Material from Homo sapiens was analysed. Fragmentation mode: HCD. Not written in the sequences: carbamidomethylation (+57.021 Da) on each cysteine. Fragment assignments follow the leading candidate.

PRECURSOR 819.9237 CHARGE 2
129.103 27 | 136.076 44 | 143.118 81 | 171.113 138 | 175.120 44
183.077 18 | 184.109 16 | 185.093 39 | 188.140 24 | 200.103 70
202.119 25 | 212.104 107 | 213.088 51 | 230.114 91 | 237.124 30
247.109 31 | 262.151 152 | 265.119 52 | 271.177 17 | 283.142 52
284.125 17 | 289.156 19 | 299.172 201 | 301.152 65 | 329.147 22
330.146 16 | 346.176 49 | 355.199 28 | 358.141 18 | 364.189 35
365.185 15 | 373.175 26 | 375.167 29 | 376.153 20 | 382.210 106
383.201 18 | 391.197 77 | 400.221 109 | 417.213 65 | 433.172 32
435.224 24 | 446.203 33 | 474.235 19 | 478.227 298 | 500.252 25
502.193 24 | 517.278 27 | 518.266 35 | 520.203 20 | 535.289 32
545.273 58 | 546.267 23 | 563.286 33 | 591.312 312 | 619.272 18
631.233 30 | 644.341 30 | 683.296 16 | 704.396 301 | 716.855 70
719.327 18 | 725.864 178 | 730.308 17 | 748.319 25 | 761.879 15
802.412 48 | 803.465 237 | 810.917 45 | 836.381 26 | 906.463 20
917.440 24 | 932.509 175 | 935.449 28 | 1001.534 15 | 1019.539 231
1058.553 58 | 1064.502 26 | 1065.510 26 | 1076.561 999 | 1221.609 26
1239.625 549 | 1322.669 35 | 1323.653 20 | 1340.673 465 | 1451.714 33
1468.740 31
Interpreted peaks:
136.076  immonium Y
143.118  a2
171.113  b2
175.120  y1
200.103  internal AQ
202.119  internal QT-CO
212.104  internal QT-H2O
230.114  internal QT
237.124  internal TY-CO
247.109  internal TY-H2O
262.151  y2
265.119  internal TY
271.177  a3
283.142  internal AQT-H2O
299.172  b3
301.152  internal AQT
373.175  internal GSEV
382.210  b4-H2O
391.197  y3
400.221  b4
478.227  y4
535.289  a5
545.273  b5-H2O
563.286  b5
591.312  y5
704.396  y6
725.864  y13-H2O^2+
761.879  y14-NH3^2+
803.465  y7
810.917  precursor-H2O^2+
836.381  b8
917.440  b9-H2O
932.509  y8
935.449  b9
1001.534  y9-H2O
1019.539  y9
1058.553  y10-H2O
1076.561  y10
1221.609  y11-H2O
1239.625  y11
1322.669  y12-H2O
1323.653  y12-NH3
1340.673  y12
1451.714  y13-NH3
1468.740  y13
Candidates, best first:
1. VAQTYGSEVILSESR, 0.99
Modified residues: none | Precursor mass error: +4.1 ppm | Bond coverage: 13 of 14 | Species: Homo sapiens | Measured neutral mass: 1637.833 Da | Order not shown by the fragments: V1-A2